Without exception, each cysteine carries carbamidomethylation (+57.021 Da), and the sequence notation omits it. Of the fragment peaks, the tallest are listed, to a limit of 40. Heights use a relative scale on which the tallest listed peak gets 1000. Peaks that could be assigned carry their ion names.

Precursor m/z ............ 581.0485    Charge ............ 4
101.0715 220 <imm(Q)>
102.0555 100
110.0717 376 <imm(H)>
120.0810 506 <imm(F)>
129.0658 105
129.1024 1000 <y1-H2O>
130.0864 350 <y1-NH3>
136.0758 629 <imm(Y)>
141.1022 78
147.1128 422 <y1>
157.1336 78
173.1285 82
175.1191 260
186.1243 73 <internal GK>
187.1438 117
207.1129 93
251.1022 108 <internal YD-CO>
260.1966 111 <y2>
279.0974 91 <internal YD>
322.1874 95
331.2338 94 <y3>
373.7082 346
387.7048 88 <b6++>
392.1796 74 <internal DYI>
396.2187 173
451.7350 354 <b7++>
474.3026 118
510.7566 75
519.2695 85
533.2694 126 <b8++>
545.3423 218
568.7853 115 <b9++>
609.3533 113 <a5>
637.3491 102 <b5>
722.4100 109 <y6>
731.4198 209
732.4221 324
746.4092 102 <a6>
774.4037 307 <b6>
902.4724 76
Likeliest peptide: FLRGYHQYAYDGKDYIALK
Confidence: 99%
Molecular formula: C110H157N27O29
Calculated monoisotopic mass: 2320.1641 Da

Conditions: This one is from Homo sapiens. Conditions of this sample: material: peripheral blood mononuclear cells; treatment: inflammatory stimulation; extract: cytoplasmic protein fraction; method: Q Exactive, shotgun LC-MS/MS. Precursors were fragmented using HCD.